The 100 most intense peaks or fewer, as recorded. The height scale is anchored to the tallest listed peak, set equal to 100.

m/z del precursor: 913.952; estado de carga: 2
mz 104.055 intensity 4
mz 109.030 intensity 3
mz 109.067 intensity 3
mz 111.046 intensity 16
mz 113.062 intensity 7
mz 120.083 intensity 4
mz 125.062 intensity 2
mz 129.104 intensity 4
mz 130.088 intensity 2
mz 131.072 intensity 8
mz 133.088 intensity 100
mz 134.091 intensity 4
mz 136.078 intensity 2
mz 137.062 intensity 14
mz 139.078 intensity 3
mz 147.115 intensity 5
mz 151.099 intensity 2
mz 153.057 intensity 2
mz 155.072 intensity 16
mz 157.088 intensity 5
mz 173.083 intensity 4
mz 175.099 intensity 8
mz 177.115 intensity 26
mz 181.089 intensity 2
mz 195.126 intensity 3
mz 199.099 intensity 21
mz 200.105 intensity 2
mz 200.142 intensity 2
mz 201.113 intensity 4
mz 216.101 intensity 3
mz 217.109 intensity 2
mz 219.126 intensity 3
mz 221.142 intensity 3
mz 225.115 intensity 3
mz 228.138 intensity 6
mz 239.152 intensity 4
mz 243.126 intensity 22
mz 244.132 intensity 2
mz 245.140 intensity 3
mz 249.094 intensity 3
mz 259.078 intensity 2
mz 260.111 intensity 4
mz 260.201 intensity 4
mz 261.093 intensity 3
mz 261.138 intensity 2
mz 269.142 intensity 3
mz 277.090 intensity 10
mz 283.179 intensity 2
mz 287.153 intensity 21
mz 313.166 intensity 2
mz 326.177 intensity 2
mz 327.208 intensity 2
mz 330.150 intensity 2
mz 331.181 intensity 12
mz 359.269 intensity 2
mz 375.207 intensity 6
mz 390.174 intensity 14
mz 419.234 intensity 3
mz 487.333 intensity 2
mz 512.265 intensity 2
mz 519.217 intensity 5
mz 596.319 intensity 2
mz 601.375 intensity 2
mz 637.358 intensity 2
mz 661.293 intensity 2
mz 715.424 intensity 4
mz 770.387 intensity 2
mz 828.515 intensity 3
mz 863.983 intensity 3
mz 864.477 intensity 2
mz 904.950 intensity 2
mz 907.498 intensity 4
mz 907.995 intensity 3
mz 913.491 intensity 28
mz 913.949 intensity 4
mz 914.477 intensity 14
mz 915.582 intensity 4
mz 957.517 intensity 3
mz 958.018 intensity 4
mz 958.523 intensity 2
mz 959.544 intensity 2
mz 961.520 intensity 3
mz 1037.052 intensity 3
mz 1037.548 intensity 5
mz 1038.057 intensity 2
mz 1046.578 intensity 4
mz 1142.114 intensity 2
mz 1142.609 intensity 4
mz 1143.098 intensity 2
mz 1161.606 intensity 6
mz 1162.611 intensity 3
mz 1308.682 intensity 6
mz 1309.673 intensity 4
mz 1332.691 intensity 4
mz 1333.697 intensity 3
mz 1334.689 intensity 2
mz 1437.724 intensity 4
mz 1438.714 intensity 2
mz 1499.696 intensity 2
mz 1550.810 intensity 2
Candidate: M[+15.9949]ELEFDSMINNGAVIK [confident]
Molecular formula: C78H127N19O27S2
Backbone bonds with an ion: 13 of 15
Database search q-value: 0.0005
Order not shown by the fragments: M1-E2, G12-A13
Peak labels: immonium M 104.055; immonium F 120.083; y1-H2O 129.104; y1-NH3 130.088; y1 147.115; a2 249.094; b2-H2O 259.078; y2 260.201; b2 277.090; b3-CH4SO 326.177; y3 359.269; b3 390.174; y5 487.333; b4 519.217; y6 601.375; y7 715.424; y8 828.515; p++ 913.949; y9 959.544; y10 1046.578; y11 1161.606; y11 isotope 1162.611; y12 1308.682; y13 1437.724; y14 1550.810

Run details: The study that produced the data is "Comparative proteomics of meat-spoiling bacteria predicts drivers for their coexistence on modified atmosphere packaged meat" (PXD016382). Conditions of this sample: material: bacterial cells; medium: meat simulation medium; time: exponential growth phase. The sample was digested using trypsin. Note that the data were acquired on Q Exactive HF-X with HCD fragmentation.